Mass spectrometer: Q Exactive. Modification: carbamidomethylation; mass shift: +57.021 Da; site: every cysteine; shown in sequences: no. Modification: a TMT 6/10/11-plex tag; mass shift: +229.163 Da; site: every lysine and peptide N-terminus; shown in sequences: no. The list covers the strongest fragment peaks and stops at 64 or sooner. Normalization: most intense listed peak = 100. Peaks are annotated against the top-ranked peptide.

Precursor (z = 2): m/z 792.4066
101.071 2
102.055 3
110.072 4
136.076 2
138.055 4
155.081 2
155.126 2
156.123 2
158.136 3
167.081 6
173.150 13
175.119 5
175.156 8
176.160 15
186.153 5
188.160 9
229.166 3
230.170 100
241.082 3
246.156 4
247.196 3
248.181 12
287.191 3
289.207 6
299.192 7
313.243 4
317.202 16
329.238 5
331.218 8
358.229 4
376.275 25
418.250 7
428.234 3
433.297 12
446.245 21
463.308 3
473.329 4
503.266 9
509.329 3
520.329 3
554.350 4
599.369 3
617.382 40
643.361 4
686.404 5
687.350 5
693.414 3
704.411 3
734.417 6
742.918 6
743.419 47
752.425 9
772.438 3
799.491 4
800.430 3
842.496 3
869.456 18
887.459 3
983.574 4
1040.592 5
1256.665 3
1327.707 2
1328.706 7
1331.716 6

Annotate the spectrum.
376.275 y1+ +K, 433.297 y2+ +G, 520.329 y3+ +S, 617.382 y4+ +P, 317.202 b1+ +S, 446.245 b2+ +E, 503.266 b3+ +G, 687.350 b5+ +PS, 800.430 b6+ +L, 599.369 y4-H2O+, 686.404 y5-H3PO4+, 799.491 y6-H3PO4+, 983.574 y8-H3PO4+, 1040.592 y9-H3PO4+, 428.234 b2-H2O+, 869.456 b7-H3PO4+, 289.207 a1+, 418.250 a2+, 772.438 a6+, 743.419 p-H3PO4++, 155.081 int GP, 102.055 imm(E), 230.170 tag ion

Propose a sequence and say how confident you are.
SEGPSLS(+79.97)PSGK, firm